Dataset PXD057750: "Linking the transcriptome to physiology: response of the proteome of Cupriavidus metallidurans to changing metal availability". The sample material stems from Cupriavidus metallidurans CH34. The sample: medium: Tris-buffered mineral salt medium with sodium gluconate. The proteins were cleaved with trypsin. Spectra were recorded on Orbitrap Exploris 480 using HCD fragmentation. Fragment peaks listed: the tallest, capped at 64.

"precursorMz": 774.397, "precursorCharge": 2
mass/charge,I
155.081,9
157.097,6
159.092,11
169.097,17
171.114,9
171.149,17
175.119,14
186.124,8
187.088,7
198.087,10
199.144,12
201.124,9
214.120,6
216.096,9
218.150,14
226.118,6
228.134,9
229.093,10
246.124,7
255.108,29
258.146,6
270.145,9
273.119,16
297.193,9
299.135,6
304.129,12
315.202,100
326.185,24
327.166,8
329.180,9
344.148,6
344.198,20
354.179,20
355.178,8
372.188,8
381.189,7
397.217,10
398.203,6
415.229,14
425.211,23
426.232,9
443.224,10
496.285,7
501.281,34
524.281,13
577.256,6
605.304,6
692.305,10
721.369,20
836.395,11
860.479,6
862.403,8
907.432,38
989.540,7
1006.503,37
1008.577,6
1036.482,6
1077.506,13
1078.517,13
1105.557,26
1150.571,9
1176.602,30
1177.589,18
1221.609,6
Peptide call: GGTGVAVVADGYWPAK (0.99)
Modifications: none; Molecular formula: C71H106N18O21; From protein: Isoquinoline 1-oxidoreductase subunit beta (iorB, Q1LQU5); Residues: 280-295; Measured neutral mass: 1546.779 Da
Matched peaks: 315.202 is y_3, 907.432 is y_8, 1006.503 is y_9, 501.281 is y_4, 1176.602 is y_11, 255.108 is b_4-H2O, 1105.557 is y_10, 425.211 is b_6-H2O, 721.369 is y_6, 354.179 is b_5-H2O, 171.149 is internal VV-CO, 169.097 is internal PA, 273.119 is b_4, 218.150 is y_2, 415.229 is a_6, 524.281 is b_7-H2O, 199.144 is internal VV, 836.395 is y_7, 159.092 is imm W, 443.224 is b_6, 198.087 is b_3-H2O, 228.134 is internal GVA, 297.193 is y_3-H2O, 201.124 is y_2-NH3, 171.114 is internal VA, 216.096 is b_3, 329.180 is internal TGVA, 372.188 is b_5, 355.178 is internal WPA, 258.146 is internal TGV, 157.097 is internal GV